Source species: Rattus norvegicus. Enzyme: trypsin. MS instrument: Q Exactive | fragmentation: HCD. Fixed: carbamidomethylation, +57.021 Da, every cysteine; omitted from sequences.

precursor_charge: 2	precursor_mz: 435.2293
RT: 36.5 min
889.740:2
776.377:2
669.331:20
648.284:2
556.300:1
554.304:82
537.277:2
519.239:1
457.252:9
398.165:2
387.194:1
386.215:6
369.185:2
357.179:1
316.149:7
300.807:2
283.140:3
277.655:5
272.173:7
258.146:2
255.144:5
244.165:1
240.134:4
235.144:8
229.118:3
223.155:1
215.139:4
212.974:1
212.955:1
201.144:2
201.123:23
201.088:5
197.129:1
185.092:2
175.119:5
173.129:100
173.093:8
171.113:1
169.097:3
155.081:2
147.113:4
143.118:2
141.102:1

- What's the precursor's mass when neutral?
  In daltons, 868.444, from (m/z − 1.00728) × 2.

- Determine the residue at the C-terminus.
  Residue: arginine (R).

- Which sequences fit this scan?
  SLDPANPR (prob. 99%)

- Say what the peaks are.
  141.102 (internal PA-28), 169.097 (internal PA), 173.129 (a(2)), 175.119 (y(1)), 201.123 (b(2)), 229.118 (internal LD), 255.144 (y(2)-17), 272.173 (y(2)), 277.655 (y(5)^2), 283.140 (internal PAN), 316.149 (b(3)), 369.185 (y(3)-17), 386.215 (y(3)), 398.165 (internal DPAN), 457.252 (y(4)), 537.277 (y(5)-17), 554.304 (y(5)), 669.331 (y(6))

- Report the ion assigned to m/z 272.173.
  m/z 272.173 represents y(2), namely the last 2 residues (PR), charge 1+.

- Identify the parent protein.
  Cytochrome P450 2C23 (Cyp2c23, P24470), residues 258 to 265.

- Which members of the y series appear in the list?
  y1, y2, y3, y4, y5 and y6.